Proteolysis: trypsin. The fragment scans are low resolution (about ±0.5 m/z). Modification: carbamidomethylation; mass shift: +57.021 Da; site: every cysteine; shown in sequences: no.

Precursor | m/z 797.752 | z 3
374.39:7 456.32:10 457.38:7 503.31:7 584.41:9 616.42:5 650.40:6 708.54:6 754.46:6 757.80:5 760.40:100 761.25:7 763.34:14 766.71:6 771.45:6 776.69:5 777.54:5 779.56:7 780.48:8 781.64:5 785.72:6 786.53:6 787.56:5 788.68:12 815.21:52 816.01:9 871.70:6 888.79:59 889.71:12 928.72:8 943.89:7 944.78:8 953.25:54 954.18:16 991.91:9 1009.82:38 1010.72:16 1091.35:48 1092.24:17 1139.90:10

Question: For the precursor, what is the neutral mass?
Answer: It comes to 2390.234 Da, via (m/z − 1.00728) × 3.

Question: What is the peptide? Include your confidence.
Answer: IPYLEFPTSTLTDLSEKPSPR, probability 0.99

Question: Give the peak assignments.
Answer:
456.32	y4
584.41	y5
766.71	y14++
815.21	y15++
888.79	y16++
953.25	y17++
1009.82	y18++
1091.35	y19++
1139.90	y20++
760.40	y20+++
374.39	b3
616.42	b5
763.34	b6

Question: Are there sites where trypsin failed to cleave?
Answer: Zero missed sites.

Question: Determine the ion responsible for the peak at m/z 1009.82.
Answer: The peak at m/z 1009.82 belongs to y18++, i.e. the last 18 residues (LEFPTSTLTDLSEKPSPR), charge 2+.

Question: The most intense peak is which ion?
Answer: At m/z 760.40 the ion is y20+++, which denotes the last 20 residues (PYLEFPTSTLTDLSEKPSPR), charge 3+.

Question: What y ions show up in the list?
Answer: y4, y5, y14, y15, y16, y17, y18, y19 and y20.